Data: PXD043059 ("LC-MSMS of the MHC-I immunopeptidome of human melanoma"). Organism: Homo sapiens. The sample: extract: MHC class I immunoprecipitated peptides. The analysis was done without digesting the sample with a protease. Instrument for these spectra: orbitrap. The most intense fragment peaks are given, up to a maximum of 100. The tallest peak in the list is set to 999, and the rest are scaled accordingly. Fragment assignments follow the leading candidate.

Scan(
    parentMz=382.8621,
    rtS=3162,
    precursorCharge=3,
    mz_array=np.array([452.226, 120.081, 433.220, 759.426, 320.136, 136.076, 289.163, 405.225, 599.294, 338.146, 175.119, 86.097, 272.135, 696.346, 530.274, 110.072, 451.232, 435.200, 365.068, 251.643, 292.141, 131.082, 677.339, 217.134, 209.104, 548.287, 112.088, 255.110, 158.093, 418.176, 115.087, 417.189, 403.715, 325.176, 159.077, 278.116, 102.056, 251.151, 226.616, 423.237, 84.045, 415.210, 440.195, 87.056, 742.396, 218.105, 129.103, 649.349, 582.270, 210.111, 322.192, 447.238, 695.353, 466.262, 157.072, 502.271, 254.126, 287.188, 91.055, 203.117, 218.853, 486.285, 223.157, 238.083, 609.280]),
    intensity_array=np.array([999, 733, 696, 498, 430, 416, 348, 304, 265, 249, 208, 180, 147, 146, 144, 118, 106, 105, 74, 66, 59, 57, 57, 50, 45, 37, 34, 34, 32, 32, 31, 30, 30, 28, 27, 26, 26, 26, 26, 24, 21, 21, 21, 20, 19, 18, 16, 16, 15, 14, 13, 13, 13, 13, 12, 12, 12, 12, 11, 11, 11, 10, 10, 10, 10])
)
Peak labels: 175.119 -> y1 +R, 289.163 -> y2 +N, 452.226 -> y3 +Y, 226.616 -> y3^2+, 599.294 -> y4 +F, 696.346 -> y5 +P, 338.146 -> b3 +EAH, 451.232 -> b4 +I, 548.287 -> b5 +P, 695.353 -> b6 +F, 158.093 -> y1-NH3, 272.135 -> y2-NH3, 435.200 -> y3-NH3, 218.105 -> y3-NH3^2+, 582.270 -> y4-NH3, 320.136 -> b3-H2O, 433.220 -> b4-H2O, 530.274 -> b5-H2O, 677.339 -> b6-H2O, 102.056 -> a1, 423.237 -> a4, 209.104 -> int AH, 223.157 -> int HI-CO, 251.151 -> int HI, 278.116 -> int YN, 84.045 -> immonium E-H2O, 86.097 -> immonium L/I, 87.056 -> immonium N, 110.072 -> immonium H, 112.088 -> immonium R-NH3, 120.081 -> immonium F, 136.076 -> immonium Y
Peptide matches:
1) EAHIPFYNR (confident)
Mods: none
Chemical formula: C53H75N15O14
Theoretical neutral mass: 1145.5618 Da
Precursor mass error: +2.3 ppm
Bond coverage: 6 of 8
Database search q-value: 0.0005
From protein: AP-5 complex subunit mu-1 (AP5M1, Q9H0R1)
Stretches of unproven order: E1-H3